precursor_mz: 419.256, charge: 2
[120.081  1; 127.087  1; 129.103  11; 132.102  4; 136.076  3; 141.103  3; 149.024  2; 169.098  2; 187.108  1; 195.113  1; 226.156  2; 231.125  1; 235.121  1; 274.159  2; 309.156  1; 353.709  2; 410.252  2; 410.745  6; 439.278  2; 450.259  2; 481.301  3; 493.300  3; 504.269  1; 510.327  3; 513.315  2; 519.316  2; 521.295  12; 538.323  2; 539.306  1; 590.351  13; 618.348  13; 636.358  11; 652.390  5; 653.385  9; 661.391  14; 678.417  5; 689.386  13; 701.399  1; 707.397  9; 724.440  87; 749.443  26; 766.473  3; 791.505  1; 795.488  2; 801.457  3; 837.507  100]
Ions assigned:
132.102,y1 +L
513.315,y5
766.473,y7 +PR
169.098,b2 +AP
481.301,b4 +RR
538.323,b5 +G
353.709,b7^2 +PA
652.390,y6-17
749.443,y7-17
521.295,b5-17
618.348,b6-17
689.386,b7-17
141.103,a2
510.327,a5
410.252,prec-18^2
410.745,prec-17^2
837.507,prec
Sequence: APRRGPAL
Conf.: 99%
Also possible: n/a
Molecular formula: C36H64N14O9; Calculated monoisotopic mass: 836.4981 Da; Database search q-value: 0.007; Protein match: DNA excision repair protein ERCC-6 (ERCC6, Q03468); Residues: 65-72; Taxon: Homo sapiens; Measured neutral mass: 836.497 Da; Residues the ladder does not order: P6-A7

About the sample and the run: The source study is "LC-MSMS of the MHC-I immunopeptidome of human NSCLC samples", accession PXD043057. The analysed material came from Homo sapiens. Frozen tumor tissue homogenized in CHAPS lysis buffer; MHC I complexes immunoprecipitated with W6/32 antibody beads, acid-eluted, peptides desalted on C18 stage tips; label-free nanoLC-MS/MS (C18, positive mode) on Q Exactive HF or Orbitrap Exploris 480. The sample: material: lung tumor tissue; clinical group: non-small cell lung carcinoma; extract: MHC class I immunoprecipitation (W6/32), eluted peptides. The analysis was done without digesting the sample with a protease.